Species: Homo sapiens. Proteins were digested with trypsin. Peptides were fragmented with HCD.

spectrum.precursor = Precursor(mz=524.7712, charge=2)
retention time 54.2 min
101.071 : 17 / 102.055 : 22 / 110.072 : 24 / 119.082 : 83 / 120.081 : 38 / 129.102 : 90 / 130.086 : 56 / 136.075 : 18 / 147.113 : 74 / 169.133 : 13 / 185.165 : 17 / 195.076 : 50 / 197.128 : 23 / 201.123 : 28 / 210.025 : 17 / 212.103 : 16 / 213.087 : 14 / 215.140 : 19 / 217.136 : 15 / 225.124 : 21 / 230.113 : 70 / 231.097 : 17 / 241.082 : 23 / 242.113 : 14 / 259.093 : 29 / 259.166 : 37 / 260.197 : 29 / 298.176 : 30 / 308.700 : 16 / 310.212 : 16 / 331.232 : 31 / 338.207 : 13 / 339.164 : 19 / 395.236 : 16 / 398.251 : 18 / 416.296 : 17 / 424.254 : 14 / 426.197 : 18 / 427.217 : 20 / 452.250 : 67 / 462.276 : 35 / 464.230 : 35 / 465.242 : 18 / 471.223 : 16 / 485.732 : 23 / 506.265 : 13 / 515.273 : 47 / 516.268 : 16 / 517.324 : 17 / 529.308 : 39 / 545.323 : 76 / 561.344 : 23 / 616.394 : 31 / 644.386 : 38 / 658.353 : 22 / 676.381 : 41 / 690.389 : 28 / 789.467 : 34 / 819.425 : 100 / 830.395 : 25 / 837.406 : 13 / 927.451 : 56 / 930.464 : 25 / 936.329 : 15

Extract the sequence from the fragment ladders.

Precursor record: m/z 524.7712 | charge 2+ | neutral mass 1047.528 Da.

The y ions, taken from the C-terminus, build up from water plus a proton (19.018):
y1 147.113: +128.095 = K
y2 260.197: +113.084 = L/I
y3 331.232: +71.035 = A
y4 462.276: +131.044 = M
y5 561.344: +99.068 = V
y6 690.389: +129.045 = E
y7 819.425: +129.036 = E
MH+ minus the last y ion: 229.11 = a gap (could be Q + T, in either order)

Together the steps give [229.11 Da]EEVMALK, with each open stretch written as its mass. L stands for leucine or isoleucine, which have the same mass.

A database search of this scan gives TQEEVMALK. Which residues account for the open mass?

- TQ: calculated 229.106, observed 229.11
Calculated mass 1047.527 Da; observed 1047.528 Da.

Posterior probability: 0.99
Marked peaks: y7 at 819.425, y1-H2O at 129.102, y1 at 147.113, b2 at 230.113, y1-NH3 at 130.086, y4 at 462.276, y3 at 331.232, y2 at 260.197, y6 at 690.389, y8-NH3 at 930.464, y5 at 561.344, immonium E at 102.055, y8-H2O++ at 465.242, immonium Q at 101.071, b2-H2O at 212.103, b2-NH3 at 213.087